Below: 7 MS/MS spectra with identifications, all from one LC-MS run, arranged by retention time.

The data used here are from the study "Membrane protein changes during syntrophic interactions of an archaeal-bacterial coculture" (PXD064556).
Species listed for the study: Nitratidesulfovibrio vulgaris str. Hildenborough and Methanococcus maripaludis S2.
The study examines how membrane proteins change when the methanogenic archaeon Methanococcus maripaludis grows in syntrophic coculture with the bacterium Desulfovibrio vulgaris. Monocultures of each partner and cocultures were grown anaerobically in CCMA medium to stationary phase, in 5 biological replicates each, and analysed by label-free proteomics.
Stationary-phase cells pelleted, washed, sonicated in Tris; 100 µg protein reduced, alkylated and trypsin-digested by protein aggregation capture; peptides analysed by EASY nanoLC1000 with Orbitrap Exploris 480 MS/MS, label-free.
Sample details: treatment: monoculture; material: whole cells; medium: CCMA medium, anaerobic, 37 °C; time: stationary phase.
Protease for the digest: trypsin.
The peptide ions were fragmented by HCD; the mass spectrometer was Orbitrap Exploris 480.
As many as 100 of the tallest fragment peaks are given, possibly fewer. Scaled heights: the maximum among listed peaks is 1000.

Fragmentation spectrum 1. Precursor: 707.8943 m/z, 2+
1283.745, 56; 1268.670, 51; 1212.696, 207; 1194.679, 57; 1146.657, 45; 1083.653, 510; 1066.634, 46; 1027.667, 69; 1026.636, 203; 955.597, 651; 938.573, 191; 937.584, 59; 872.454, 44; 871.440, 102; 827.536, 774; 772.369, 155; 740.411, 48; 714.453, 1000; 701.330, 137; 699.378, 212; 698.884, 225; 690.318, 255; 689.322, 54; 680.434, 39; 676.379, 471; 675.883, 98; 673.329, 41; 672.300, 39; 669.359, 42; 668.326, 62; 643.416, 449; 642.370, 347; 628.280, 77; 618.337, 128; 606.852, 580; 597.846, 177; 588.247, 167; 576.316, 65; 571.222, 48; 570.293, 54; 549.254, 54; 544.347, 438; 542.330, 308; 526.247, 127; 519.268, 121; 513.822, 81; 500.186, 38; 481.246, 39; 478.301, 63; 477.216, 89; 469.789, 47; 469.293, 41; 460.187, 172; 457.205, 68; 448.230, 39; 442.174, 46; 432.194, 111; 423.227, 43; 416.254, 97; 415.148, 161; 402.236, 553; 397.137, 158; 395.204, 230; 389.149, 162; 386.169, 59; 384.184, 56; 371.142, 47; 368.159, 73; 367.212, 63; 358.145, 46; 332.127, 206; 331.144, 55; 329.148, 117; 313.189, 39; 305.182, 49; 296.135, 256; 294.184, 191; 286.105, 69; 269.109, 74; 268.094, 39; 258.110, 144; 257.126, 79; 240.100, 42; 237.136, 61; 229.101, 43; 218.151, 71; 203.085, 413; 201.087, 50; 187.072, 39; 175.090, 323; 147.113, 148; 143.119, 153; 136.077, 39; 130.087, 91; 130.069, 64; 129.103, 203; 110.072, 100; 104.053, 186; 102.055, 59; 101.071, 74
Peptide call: MAEGAQLAIKPSAK 0.99
Modified residues: none
Ion assignments: 101.07 = imm(Q) | 102.06 = imm(E) | 104.05 = imm(M) | 129.10 = y1-H2O | 130.09 = y1-NH3 | 147.11 = y1 | 175.09 = a2 | 187.07 = internal-EG | 201.09 = internal-AE | 203.09 = b2 | 218.15 = y2 | 240.10 = internal-AEG-H2O | 257.13 = internal-GAQ | 258.11 = internal-AEG | 305.18 = y3 | 313.19 = internal-AQL | 329.15 = internal-AEGA | 332.13 = b3 | 371.14 = b4-H2O | 386.17 = internal-EGAQ | 389.15 = b4 | 402.24 = y4 | 432.19 = a5 | 442.17 = b5-H2O | 460.19 = b5 | 469.29 = y9-H2O²⁺ | 469.79 = y9-NH3²⁺ | 478.30 = y9²⁺ | 513.82 = y10²⁺ | 542.33 = y11²⁺ | 571.22 = b6-NH3 | 588.25 = b6 | 597.85 = y12-H2O²⁺ | 606.85 = y12²⁺ | 642.37 = y13²⁺ | 643.42 = y6 | 698.88 = p-H2O²⁺ | 699.38 = p-NH3²⁺ | 701.33 = b7 | 714.45 = y7 | 772.37 = b8 | 827.54 = y8 | 937.58 = y9-H2O | 938.57 = y9-NH3 | 955.60 = y9 | 1026.64 = y10 | 1066.63 = y11-NH3 | 1083.65 = y11 | 1194.68 = y12-H2O | 1212.70 = y12 | 1268.67 = b13 | 1283.75 = y13

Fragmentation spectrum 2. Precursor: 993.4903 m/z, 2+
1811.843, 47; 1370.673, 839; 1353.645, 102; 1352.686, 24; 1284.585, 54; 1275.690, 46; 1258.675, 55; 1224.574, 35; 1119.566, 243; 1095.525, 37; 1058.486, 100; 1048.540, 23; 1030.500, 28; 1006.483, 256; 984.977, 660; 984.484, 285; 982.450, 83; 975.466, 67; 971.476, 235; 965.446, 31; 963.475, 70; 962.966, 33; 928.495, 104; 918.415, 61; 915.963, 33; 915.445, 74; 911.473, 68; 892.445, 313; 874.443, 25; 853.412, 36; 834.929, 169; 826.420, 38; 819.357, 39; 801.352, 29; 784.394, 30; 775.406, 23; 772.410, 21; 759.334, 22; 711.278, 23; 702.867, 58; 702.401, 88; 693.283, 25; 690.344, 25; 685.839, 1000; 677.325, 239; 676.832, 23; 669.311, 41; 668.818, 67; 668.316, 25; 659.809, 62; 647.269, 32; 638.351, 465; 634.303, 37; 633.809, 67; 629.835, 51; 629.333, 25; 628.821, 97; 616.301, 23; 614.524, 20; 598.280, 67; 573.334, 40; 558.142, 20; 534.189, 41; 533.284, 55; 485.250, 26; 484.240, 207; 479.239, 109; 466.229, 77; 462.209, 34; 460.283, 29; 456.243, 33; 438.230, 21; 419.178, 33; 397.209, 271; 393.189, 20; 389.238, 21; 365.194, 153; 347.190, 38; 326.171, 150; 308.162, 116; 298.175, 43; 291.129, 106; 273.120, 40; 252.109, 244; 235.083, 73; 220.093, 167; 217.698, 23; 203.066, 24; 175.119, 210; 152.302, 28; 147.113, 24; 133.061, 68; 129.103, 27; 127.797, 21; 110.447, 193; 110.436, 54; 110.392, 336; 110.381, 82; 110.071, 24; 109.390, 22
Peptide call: STETYEPIHPETVGNRR 0.99
Modified residues: none
Ion assignments: 110.07 = imm(H) | 175.12 = y1 | 419.18 = b4 | 456.24 = y8-NH3²⁺ | 484.24 = internal-PETVG | 485.25 = y4-NH3 | 533.28 = y9²⁺ | 598.28 = internal-PETVGN | 629.33 = y11-H2O²⁺ | 629.84 = y11-NH3²⁺ | 638.35 = y11²⁺ | 693.28 = b6-H2O | 702.40 = y6 | 702.87 = y12²⁺ | 711.28 = b6 | 775.41 = y13-H2O²⁺ | 784.39 = y13²⁺ | 826.42 = y14-NH3²⁺ | 834.93 = y14²⁺ | 911.47 = y8-NH3 | 928.50 = y8 | 984.48 = p-H2O²⁺ | 984.98 = p-NH3²⁺ | 1048.54 = y9-NH3 | 1058.49 = b9 | 1258.68 = y11-NH3 | 1275.69 = y11 | 1284.59 = b11 | 1811.84 = b16

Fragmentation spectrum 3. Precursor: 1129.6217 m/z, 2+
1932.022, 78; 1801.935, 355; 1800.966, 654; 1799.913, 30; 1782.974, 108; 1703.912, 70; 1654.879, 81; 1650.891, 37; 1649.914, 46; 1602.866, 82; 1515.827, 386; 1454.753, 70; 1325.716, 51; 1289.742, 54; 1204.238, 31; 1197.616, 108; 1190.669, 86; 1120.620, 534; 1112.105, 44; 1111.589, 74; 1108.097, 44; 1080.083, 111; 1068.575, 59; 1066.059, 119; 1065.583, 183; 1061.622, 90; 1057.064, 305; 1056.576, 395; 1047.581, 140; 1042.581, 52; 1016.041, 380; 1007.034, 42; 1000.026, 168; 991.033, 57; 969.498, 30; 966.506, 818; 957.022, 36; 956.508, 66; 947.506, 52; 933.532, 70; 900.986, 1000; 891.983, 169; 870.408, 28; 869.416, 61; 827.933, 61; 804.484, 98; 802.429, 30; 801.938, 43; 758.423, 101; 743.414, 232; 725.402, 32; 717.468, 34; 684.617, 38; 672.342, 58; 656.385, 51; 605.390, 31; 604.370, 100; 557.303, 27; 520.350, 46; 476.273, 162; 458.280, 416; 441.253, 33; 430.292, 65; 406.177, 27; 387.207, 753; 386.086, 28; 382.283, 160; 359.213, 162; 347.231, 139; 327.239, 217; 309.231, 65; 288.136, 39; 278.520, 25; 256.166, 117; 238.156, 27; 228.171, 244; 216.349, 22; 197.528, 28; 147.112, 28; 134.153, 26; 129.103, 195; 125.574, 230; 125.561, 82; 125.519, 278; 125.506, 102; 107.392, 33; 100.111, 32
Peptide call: VKVMPTSPEVEKESLKESLK 0.99
Modified residues: none
Ion assignments: 129.10 = y1-H2O | 147.11 = y1 | 228.17 = b2 | 309.23 = b3-H2O | 327.24 = b3 | 347.23 = y3 | 359.21 = internal-KVM | 441.25 = b4-NH3 | 458.28 = b4 | 476.27 = y4 | 604.37 = y5 | 656.39 = b6 | 725.40 = b7-H2O | 743.41 = b7 | 758.42 = y13²⁺ | 801.94 = y14²⁺ | 804.48 = y7 | 827.93 = b15²⁺ | 891.98 = b16²⁺ | 900.99 = y16²⁺ | 933.53 = y8 | 947.51 = b17-H2O²⁺ | 956.51 = b17²⁺ | 966.51 = y17²⁺ | 969.50 = b9 | 991.03 = b18-H2O²⁺ | 1000.03 = b18²⁺ | 1007.03 = y18-H2O²⁺ | 1016.04 = y18²⁺ | 1047.58 = b19-H2O²⁺ | 1056.58 = b19²⁺ | 1061.62 = y9 | 1068.58 = b10 | 1080.08 = y19²⁺ | 1120.62 = p-H2O²⁺ | 1190.67 = y10 | 1197.62 = b11 | 1289.74 = y11 | 1325.72 = b12 | 1454.75 = b13 | 1515.83 = y13 | 1602.87 = y14 | 1654.88 = b15 | 1703.91 = y15 | 1782.97 = b16 | 1800.97 = y16 | 1932.02 = y17

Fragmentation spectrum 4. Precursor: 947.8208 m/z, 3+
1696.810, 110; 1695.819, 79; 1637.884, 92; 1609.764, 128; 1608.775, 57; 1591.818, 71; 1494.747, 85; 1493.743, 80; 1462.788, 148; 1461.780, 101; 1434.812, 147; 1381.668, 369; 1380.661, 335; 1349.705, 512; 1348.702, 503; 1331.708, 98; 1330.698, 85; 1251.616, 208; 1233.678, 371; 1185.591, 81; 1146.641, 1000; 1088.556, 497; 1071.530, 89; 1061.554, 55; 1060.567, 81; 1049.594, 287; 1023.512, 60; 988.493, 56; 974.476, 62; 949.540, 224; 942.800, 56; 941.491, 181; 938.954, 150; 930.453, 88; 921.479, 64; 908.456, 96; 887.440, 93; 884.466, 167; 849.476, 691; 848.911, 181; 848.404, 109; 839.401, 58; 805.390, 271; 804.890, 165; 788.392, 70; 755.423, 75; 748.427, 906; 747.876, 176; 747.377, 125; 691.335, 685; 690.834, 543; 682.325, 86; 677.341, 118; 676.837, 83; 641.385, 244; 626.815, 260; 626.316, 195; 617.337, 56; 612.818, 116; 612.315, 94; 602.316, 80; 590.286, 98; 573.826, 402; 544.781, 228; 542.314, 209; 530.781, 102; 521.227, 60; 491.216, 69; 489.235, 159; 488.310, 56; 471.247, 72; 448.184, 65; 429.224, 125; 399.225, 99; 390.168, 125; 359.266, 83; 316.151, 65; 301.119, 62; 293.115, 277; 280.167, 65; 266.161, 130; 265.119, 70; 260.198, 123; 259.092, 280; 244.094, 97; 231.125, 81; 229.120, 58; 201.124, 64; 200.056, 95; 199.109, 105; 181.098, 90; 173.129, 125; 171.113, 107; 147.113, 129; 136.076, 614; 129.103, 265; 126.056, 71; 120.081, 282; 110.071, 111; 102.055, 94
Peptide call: KHYIVNEGFYEIDSPTVTPYEVLK 0.99
Modified residues: none
Ion assignments: 102.06 = imm(E) | 110.07 = imm(H) | 120.08 = imm(F) | 129.10 = y1-H2O | 136.08 = imm(Y) | 147.11 = y1 | 171.11 = internal-PT-CO | 173.13 = internal-TV-CO | 181.10 = internal-PT-H2O | 199.11 = internal-PT | 201.12 = internal-TV | 229.12 = internal-ID | 244.09 = internal-NE | 260.20 = y2 | 265.12 = internal-YE-CO | 266.16 = b2 | 293.12 = internal-YE | 316.15 = internal-IDS | 359.27 = y3 | 390.17 = internal-PYE | 399.23 = internal-PTVT | 429.22 = b3 | 448.18 = internal-NEGF | 471.25 = b8²⁺ | 488.31 = y4 | 489.24 = internal-PYEV | 491.22 = internal-TPYE | 521.23 = internal-YEID | 542.31 = b4 | 544.78 = b9²⁺ | 573.83 = y10²⁺ | 617.34 = y11²⁺ | 626.32 = b10²⁺ | 626.82 = b10²⁺ iso1 | 641.39 = b5 | 682.33 = b11-NH3²⁺ | 690.83 = b11²⁺ | 691.34 = b11²⁺ iso1 | 747.38 = b12²⁺ | 747.88 = b12²⁺ iso1 | 748.43 = y6 | 755.42 = b6 | 804.89 = b13²⁺ | 805.39 = b13²⁺ iso1 | 839.40 = b14-H2O²⁺ | 848.40 = b14²⁺ | 848.91 = b14²⁺ iso1 | 849.48 = y7 | 884.47 = b7 | 941.49 = b8 | 1049.59 = y9 | 1060.57 = a9 | 1071.53 = b9-NH3 | 1088.56 = b9 | 1146.64 = y10 | 1233.68 = y11 | 1251.62 = b10 | 1330.70 = y12-H2O | 1331.71 = y12-H2O iso1 | 1348.70 = y12 | 1349.71 = y12 iso1 | 1380.66 = b11 | 1381.67 = b11 iso1 | 1461.78 = y13 | 1462.79 = y13 iso1 | 1493.74 = b12 | 1494.75 = b12 iso1 | 1608.78 = b13 | 1695.82 = b14 | 1696.81 = b14 iso1

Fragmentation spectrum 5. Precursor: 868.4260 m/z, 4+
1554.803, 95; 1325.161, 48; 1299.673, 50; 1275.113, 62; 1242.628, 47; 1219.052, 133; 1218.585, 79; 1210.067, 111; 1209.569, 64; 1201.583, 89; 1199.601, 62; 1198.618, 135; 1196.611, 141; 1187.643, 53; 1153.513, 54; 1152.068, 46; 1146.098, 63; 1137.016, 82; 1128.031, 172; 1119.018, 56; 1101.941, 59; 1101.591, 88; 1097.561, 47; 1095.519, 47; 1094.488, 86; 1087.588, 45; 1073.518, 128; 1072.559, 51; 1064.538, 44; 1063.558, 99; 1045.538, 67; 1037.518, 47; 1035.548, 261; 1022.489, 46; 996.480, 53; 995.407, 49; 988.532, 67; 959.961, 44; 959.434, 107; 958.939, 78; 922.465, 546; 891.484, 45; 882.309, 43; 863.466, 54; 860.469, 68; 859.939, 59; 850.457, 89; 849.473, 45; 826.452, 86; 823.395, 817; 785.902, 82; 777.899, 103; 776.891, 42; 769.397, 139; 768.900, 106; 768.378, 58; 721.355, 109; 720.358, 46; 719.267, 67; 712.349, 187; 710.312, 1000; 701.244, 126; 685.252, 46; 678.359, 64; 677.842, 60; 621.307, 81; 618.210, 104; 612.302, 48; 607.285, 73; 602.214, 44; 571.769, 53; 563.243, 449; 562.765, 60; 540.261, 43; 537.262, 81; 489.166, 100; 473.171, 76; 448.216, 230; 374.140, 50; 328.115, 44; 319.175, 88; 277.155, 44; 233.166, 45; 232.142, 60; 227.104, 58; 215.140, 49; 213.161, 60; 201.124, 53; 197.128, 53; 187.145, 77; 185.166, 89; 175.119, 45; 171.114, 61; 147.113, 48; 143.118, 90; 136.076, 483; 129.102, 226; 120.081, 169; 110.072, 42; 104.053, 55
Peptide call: EYKHPAGLMDVLSIPEM(ox)DETYLVLFDESGR 0.99
Modified residues: oxidation on M17
Ion assignments: 104.05 = imm(M) | 110.07 = imm(H) | 120.08 = imm(F) | 136.08 = imm(Y) | 143.12 = internal-GL-CO | 171.11 = internal-GL | 175.12 = y1 | 185.17 = internal-VL-CO | 201.12 = internal-LS | 213.16 = internal-VL | 227.10 = internal-PE | 232.14 = y2 | 277.16 = internal-YL | 319.18 = y3 | 374.14 = internal-PEM(ox) | 448.22 = y4 | 489.17 = internal-PEM(ox)D | 540.26 = b4-H2O | 562.77 = b10-H2O²⁺ | 563.24 = y5 | 571.77 = b10²⁺ | 612.30 = b11-H2O²⁺ | 618.21 = internal-PEM(ox)DE | 621.31 = b11²⁺ | 677.84 = b12²⁺ | 710.31 = y6 | 712.35 = b13-H2O²⁺ | 721.36 = b13²⁺ | 768.90 = b14-H2O²⁺ | 769.40 = b14-NH3²⁺ | 777.90 = b14²⁺ | 823.40 = y7 | 922.47 = y8 | 958.94 = y16²⁺ | 959.43 = y16²⁺ iso1 | 1035.55 = y9 | 1128.03 = b20-H2O²⁺ | 1137.02 = b20²⁺ | 1198.62 = y10 | 1209.57 = b21-H2O²⁺ | 1210.07 = b21-NH3²⁺ | 1275.11 = b22²⁺ | 1299.67 = y11 | 1554.80 = b14

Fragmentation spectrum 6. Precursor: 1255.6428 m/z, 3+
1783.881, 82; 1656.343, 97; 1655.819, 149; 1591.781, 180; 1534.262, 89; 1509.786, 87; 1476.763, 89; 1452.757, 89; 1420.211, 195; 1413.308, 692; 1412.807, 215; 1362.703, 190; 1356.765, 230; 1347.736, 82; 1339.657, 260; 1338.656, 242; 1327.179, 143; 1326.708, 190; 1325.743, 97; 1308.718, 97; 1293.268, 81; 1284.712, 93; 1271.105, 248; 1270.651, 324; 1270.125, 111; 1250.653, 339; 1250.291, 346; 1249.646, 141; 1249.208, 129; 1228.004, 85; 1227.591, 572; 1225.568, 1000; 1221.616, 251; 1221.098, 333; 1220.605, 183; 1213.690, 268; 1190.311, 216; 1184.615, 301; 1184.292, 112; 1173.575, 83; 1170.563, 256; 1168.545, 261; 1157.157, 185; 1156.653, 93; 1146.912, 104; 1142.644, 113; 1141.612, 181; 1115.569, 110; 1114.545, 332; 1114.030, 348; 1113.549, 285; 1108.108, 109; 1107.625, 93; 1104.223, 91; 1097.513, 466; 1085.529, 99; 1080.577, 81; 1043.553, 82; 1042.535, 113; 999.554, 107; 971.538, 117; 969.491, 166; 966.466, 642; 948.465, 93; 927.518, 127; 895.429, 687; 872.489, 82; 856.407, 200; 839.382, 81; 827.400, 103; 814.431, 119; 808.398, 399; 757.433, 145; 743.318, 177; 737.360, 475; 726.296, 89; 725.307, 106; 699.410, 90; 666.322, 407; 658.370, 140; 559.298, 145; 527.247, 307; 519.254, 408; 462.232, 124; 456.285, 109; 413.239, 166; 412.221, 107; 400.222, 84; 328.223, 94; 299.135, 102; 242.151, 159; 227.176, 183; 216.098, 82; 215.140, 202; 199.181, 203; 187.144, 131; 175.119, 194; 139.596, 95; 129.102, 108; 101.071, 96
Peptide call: GSM(ox)VVGKDGLVIASQIPSNLDSELIGAMASAAFGSAER 0.85; alternatively something unlisted 0.15
Modified residues: oxidation on M3
Ion assignments: 101.07 = imm(Q) | 175.12 = y1 | 216.10 = internal-GSA | 242.15 = internal-IGA | 299.14 = internal-PSN | 400.22 = internal-VGKD | 412.22 = internal-IPSN | 413.24 = internal-ELIG | 462.23 = y4 | 519.25 = y5 | 527.25 = internal-PSNLD | 666.32 = y6 | 737.36 = y7 | 808.40 = y8 | 895.43 = y9 | 948.47 = y19²⁺ | 966.47 = y10 | 1042.54 = b11-NH3 | 1097.51 = y11 | 1168.55 = y12 | 1225.57 = y13 | 1338.66 = y14 | 1339.66 = y14 iso1

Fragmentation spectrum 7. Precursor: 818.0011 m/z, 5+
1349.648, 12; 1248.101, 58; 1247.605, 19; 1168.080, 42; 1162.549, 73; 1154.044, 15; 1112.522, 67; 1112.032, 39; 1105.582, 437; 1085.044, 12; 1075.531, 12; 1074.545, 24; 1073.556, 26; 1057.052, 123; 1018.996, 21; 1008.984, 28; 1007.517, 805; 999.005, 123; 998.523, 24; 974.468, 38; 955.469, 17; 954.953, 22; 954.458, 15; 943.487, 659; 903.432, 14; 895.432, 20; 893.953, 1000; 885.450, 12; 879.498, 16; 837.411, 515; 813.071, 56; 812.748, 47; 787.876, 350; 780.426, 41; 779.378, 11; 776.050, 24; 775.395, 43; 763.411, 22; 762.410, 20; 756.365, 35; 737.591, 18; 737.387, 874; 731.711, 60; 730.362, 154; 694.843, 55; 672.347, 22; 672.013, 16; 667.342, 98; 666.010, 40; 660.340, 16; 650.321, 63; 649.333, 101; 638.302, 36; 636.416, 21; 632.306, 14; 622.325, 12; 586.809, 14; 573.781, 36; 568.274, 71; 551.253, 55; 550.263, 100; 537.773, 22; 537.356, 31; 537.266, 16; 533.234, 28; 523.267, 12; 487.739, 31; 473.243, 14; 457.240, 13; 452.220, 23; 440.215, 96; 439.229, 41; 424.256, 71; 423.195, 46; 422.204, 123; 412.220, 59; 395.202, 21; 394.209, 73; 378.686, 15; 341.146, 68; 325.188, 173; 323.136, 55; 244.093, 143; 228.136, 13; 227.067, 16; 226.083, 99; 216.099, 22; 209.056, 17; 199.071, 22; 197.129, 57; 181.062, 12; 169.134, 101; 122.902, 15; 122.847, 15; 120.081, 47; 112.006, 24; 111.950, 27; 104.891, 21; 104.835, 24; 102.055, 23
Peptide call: VRGEGEQFAVVFAAMGITGEESNYFMDEFKKTGALEK 0.90
Modified residues: none
Ion assignments: 102.06 = imm(E) | 120.08 = b2-NH3²⁺ | 378.69 = b7²⁺ | 452.22 = b8²⁺ | 487.74 = b9²⁺ | 537.27 = b10²⁺ | 586.81 = b11²⁺ | 660.34 = b12²⁺ | 756.37 = b7 | 813.07 = y21³⁺ | 903.43 = b8 | 954.46 = y16²⁺ | 954.95 = y16²⁺ iso1 | 974.47 = b9 | 1019.00 = y17²⁺ | 1073.56 = b10 | 1112.03 = y19²⁺ | 1154.04 = y20-NH3²⁺ | 1162.55 = y20²⁺ | 1247.61 = y22²⁺
Likely interfering peptide: ENPVQVLVDALENSGPREETTR [z=3] - 244.09 = b2 | 341.15 = b3 | 440.22 = b4 | 568.27 = b5 | 667.34 = b6 | 780.43 = b7 | 879.50 = b8